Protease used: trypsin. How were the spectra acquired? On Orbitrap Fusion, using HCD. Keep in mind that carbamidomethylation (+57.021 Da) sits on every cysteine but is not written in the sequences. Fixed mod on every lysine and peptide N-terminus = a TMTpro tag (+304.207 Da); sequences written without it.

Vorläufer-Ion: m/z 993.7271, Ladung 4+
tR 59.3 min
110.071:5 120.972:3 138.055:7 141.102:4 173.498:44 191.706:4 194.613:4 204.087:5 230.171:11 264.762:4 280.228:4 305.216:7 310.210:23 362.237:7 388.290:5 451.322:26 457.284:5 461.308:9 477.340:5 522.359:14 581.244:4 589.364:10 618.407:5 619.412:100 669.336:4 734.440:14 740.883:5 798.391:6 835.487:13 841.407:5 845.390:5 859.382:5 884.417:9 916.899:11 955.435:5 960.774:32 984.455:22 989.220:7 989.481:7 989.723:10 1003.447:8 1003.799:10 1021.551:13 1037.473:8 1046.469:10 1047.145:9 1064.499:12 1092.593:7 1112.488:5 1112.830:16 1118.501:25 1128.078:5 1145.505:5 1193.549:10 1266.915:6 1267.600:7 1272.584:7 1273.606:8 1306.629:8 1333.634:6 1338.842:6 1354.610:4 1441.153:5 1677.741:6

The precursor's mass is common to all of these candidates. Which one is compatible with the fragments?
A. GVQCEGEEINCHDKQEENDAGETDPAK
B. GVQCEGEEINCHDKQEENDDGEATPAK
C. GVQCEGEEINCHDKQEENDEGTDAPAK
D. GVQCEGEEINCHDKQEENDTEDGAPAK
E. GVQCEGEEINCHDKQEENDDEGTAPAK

A - GVQCEGEEINCHDKQEENDAGETDPAK.

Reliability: 99%
Peak annotations:
110.071 → H immonium
305.216 → cleaved tag
310.210 → y3(2+)
362.237 → b1
451.322 → y1
461.308 → b2
522.359 → y2
589.364 → b3
619.412 → y3
734.440 → y4
798.391 → b15(3+)
835.487 → y5
841.407 → b16(3+)
859.382 → b12(2+)
884.417 → b17(3+)
916.899 → b13(2+)
960.774 → b19(3+)
984.455 → b20(3+)
989.220 → precursor-18(4+)
989.481 → precursor-17(4+)
1021.551 → y7
1046.469 → b22(3+)
1064.499 → b7
1092.593 → y8
1118.501 → b24(3+)
1128.078 → y15(2+)
1193.549 → b8
1267.600 → y17-18(2+)
1306.629 → b9
1333.634 → y18(2+)